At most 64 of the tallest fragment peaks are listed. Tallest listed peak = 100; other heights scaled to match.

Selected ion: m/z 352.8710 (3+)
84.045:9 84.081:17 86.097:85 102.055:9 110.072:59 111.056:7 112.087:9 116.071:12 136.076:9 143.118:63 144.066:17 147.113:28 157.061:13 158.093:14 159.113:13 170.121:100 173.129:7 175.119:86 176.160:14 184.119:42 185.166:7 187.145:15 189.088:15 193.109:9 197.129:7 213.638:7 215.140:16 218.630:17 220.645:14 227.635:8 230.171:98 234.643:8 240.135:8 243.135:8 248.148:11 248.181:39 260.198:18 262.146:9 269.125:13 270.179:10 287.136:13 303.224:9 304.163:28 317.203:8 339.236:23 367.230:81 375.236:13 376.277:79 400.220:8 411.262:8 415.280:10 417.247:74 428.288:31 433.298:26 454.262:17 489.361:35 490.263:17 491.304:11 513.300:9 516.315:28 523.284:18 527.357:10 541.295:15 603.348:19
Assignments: {"175.119": "y1", "304.163": "y2", "417.247": "y3", "516.315": "y4", "603.348": "y5", "367.230": "b1", "184.119": "b1²⁺", "454.262": "b2", "227.635": "b2²⁺", "541.295": "b3", "158.093": "y1-NH3", "287.136": "y2-NH3", "400.220": "y3-NH3", "218.630": "b2-H2O²⁺", "523.284": "b3-H2O", "262.146": "b3-H2O²⁺", "339.236": "a1", "513.300": "a3", "215.140": "int. LE-CO", "243.135": "int. LE", "84.045": "imm(E-H2O)", "86.097": "imm(L/I)", "102.055": "imm(E)", "110.072": "imm(H)", "112.087": "imm(R-NH3)", "230.171": "tag ion"}
Peptide candidates:
* [+229.1629]-HSSVLER, 99%
Theoretical neutral mass: 1055.5926 Da
Error: -1.4 ppm
Matched intensity: 52%
Cleavages seen: 6 of 6
Protein's organism: Mus musculus
Measured neutral mass: 1055.591 Da
Order taken from the database: none

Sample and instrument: Taxon: Mus musculus. Conditions of this sample: strain: C57BL/6J background; material: liver; tmt channels: wild type and ob/ob mouse livers. The proteins had been digested by trypsin. MS/MS acquired on Orbitrap Fusion Lumos. Fragment m/z values are singly charged equivalents where a charge could be assigned, and as recorded otherwise.